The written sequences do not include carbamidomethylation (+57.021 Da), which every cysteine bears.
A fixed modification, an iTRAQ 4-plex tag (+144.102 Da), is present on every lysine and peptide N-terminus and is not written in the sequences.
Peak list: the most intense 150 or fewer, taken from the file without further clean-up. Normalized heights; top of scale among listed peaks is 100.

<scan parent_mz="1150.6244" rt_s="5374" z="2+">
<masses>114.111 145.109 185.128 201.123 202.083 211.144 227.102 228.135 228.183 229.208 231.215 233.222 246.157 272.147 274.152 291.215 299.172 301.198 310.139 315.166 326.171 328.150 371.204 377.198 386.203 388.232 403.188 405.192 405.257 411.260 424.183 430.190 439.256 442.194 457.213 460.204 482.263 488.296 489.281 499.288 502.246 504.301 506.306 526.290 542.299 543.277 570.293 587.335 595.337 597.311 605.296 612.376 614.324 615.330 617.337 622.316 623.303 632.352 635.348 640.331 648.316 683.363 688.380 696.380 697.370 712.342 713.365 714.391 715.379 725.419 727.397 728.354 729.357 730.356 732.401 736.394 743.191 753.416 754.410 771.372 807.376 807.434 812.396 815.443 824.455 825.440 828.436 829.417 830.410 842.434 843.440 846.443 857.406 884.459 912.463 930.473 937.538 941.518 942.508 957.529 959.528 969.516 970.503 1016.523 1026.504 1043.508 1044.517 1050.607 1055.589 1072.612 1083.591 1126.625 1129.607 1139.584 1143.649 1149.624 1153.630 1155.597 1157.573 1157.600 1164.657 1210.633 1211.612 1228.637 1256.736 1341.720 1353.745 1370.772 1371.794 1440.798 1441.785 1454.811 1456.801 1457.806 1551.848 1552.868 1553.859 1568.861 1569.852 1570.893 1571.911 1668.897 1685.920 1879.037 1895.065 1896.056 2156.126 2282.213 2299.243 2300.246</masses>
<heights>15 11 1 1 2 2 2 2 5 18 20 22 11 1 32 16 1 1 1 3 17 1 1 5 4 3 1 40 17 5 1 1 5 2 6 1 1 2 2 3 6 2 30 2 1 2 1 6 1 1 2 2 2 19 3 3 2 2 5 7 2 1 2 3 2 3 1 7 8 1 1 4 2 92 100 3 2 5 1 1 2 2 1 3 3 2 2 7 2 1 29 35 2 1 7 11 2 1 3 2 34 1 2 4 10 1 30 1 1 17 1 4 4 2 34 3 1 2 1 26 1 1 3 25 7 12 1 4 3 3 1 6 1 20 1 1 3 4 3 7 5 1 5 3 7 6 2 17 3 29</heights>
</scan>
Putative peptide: EMPLDISNIAILNPETNK
Match confidence: 0.99
PTMs: only the fixed ones
Formula: C95[13C]6H170N24[15N]2O32S
Theoretical neutral mass: 2299.2337 Da
Share of listed intensity explained: 80%
Backbone bonds with an ion: 17 of 17
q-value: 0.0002
Taxon: Neisseria gonorrhoeae
Measured neutral mass: 2299.234 Da
Order not fixed by the main ion series: none
Fragment annotation: 291.22 (y1) | 405.26 (y2) | 506.31 (y3) | 635.35 (y4) | 732.40 (y5) | 846.44 (y6) | 959.53 (y7) | 1072.61 (y8) | 1143.65 (y9) | 1256.74 (y10) | 1370.77 (y11) | 1457.81 (y12) | 1570.89 (y13) | 1685.92 (y14) | 274.15 (b1) | 405.19 (b2) | 502.25 (b3) | 615.33 (b4) | 730.36 (b5) | 843.44 (b6) | 930.47 (b7) | 1044.52 (b8) | 1157.60 (b9) | 1228.64 (b10) | 1341.72 (b11) | 1454.81 (b12) | 1568.86 (b13) | 388.23 (y2-17) | 488.30 (y3-18) | 489.28 (y3-17) | 617.34 (y4-18) | 714.39 (y5-18) | 715.38 (y5-17) | 828.44 (y6-18) | 829.42 (y6-17) | 941.52 (y7-18) | 942.51 (y7-17) | 1055.59 (y8-17) | 1126.63 (y9-17) | 1353.75 (y11-17) | 1553.86 (y13-17) | 1668.90 (y14-17) | 1879.04 (y16-17) | 712.34 (b5-18) | 912.46 (b7-18) | 1026.50 (b8-18) | 1139.58 (b9-18) | 1210.63 (b10-18) | 1211.61 (b10-17) | 246.16 (a1) | 377.20 (a2) | 587.34 (a4) | 815.44 (a6) | 1016.52 (a8) | 1129.61 (a9) | 2300.25 (precursor) | 185.13 (internal-IA) | 201.12 (internal-IS) | 202.08 (internal-SN) | 211.14 (internal-PL) | 227.10 (internal-PE) | 228.14 (internal-NI) | 299.17 (internal-NIA) | 310.14 (internal-PET-18) | 315.17 (internal-ISN) | 326.17 (internal-PLD) | 328.15 (internal-PET) | 386.20 (internal-SNIA) | 430.19 (internal-DISN) | 439.26 (internal-PLDI) | 442.19 (internal-NPET) | 457.21 (internal-MPLD) | 526.29 (internal-PLDIS) | 640.33 (internal-PLDISN) | 145.11 (whole tag) | 114.11 (reporter ion) | 1569.85 (b13 13C)

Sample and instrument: The sample was sourced from Neisseria gonorrhoeae. Experimental condition: material: cells; medium: GC agar; time: 20 h growth; extract: whole-cell lysate, tryptic peptides; itraq channels: reference strain ATCC 49226 (114) and three cephalosporin-resistant clinical isolates (115, 116, 117). Digestion protease: trypsin. Measured on Q Exactive.